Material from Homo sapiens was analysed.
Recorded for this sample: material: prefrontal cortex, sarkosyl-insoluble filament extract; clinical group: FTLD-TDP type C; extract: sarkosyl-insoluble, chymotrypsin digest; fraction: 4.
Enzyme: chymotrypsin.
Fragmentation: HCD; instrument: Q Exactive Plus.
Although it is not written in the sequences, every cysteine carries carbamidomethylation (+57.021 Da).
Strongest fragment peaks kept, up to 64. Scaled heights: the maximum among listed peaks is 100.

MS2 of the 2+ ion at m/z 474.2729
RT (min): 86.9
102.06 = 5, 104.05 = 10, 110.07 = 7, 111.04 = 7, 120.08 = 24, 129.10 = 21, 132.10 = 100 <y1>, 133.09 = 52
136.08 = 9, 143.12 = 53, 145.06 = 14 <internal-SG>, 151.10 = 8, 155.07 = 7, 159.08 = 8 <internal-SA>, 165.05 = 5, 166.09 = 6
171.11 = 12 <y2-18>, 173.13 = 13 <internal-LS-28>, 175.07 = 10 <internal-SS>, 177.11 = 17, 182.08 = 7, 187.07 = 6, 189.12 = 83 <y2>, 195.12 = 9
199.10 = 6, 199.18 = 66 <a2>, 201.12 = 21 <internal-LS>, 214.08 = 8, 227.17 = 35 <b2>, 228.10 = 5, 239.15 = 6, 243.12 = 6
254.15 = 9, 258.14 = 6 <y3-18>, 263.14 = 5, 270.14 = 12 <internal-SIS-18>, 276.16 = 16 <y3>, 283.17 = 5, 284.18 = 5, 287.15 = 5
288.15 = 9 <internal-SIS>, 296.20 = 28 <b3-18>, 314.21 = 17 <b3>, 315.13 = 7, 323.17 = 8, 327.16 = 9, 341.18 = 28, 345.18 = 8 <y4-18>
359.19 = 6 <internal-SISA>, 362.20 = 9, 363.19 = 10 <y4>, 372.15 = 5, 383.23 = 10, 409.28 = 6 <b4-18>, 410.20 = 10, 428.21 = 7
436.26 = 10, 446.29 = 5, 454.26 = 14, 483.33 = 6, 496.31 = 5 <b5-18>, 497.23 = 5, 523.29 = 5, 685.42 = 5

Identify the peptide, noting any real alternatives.
* ILSISASSGL (0.90)
* SLSIALSSGL (0.10)
The evidence is split between these peptides.

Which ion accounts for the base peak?
It is y1 at m/z 132.10: the last residue (L), charge 1+.